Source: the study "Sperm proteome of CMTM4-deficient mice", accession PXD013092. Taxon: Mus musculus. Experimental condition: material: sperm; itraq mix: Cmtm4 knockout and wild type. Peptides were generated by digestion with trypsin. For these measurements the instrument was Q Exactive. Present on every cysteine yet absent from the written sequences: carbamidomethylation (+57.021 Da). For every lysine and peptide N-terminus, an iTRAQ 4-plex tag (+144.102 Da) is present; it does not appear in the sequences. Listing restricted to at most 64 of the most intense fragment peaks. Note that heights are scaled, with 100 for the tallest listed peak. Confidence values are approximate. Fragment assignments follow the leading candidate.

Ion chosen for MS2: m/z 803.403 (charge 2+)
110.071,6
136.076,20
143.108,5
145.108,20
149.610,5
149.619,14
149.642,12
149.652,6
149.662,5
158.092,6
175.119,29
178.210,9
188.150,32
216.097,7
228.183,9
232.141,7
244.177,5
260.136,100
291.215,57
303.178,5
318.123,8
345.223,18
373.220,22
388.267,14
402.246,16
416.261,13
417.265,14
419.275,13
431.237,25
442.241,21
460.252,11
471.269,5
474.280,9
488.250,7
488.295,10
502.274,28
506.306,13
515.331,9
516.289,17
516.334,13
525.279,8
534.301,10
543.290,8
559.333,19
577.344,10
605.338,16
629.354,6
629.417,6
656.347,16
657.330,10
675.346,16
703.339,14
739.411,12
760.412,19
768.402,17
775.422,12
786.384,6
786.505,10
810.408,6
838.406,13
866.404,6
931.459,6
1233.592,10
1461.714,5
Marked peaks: 291.215 (y1), 419.275 (y2), 534.301 (y3), 605.338 (y4), 768.402 (y5), 931.459 (y6), 1233.592 (y9), 260.136 (b1), 373.220 (b2), 460.252 (b3), 675.346 (b5), 838.406 (b6), 402.246 (y2-NH3), 516.289 (y3-H2O), 442.241 (b3-H2O), 543.290 (b4-H2O), 657.330 (b5-H2O), 232.141 (a1), 345.223 (a2), 810.408 (a6), 216.097 (int(TN)), 136.076 (Y immonium), 145.108 (intact tag)
Candidate sequences:
1. DISTNYYAS(fo)QK, 75%
2. none of these, 25%
Measured neutral mass: 1604.791 Da